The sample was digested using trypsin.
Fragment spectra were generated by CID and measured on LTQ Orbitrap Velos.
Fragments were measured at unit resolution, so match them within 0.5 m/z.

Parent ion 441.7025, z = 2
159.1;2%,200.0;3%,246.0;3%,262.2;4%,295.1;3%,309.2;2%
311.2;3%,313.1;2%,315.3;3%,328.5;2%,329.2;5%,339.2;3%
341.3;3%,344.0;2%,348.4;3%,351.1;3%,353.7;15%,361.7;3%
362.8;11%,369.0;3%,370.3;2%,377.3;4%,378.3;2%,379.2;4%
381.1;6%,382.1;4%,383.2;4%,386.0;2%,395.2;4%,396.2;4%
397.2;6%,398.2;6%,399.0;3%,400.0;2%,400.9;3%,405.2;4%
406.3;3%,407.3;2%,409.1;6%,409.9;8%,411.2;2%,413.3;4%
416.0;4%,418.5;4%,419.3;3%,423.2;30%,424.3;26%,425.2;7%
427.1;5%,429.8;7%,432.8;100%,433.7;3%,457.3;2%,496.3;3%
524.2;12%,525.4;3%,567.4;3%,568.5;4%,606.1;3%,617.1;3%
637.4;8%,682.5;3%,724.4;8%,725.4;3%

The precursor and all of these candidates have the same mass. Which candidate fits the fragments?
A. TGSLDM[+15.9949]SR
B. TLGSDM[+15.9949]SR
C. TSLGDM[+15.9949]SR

Answer: A

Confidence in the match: near certain
Fragment assignments:
159.1	b2
246.0	b3
262.2	y2
341.3	b4-H2O
353.7	y6-H2O^2
362.8	y6^2
409.1	y3
432.8	precursor-H2O^2
524.2	y4
525.4	y4+i
637.4	y5
724.4	y6
725.4	y6+i